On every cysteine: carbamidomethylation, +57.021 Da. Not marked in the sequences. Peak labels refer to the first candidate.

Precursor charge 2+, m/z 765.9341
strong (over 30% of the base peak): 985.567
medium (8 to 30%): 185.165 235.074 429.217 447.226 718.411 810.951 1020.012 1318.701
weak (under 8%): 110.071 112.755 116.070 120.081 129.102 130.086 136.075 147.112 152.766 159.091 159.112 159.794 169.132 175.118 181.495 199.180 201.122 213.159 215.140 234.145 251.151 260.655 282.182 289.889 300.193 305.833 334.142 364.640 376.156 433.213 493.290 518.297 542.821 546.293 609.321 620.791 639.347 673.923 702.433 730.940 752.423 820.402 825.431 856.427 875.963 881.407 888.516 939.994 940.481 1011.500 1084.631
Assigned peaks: y10 at 985.567, internal SM[Oxidation] at 235.074, b4-H2O at 429.217, y7 at 718.411, b4 at 447.226, a2 at 185.165, y13 at 1318.701, internal SM[Oxidation]V at 334.142, y11 at 1084.631, y1-H2O at 129.102, y9 at 888.516, a5 at 518.297, b5 at 546.293, y1 at 147.112, y11^2 at 542.821, y10^2 at 493.290, b3-H2O at 282.182, b2 at 213.159, internal IS at 201.122, y2 at 234.145, b3 at 300.193, y1-NH3 at 130.086
What it could be:
  VISM[Oxidation]VPGIGSNLISK (0.99)
PTMs: oxidation on M4; Formula: C67H119N17O21S; Theoretical neutral mass: 1529.8487 Da; Explained intensity: 61%; Protein: signal-recognition-particle GTPase (TGME49_313100, A0A125YIZ8); Residues: 421-435; Protein's organism: Toxoplasma gondii

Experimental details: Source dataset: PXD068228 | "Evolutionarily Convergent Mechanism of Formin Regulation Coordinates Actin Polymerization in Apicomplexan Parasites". The sample analysed here came from Toxoplasma gondii ME49. Sample conditions: strain: ME49; extract: in-gel tryptic digest. Proteins were digested with trypsin. Instrument: Orbitrap Eclipse.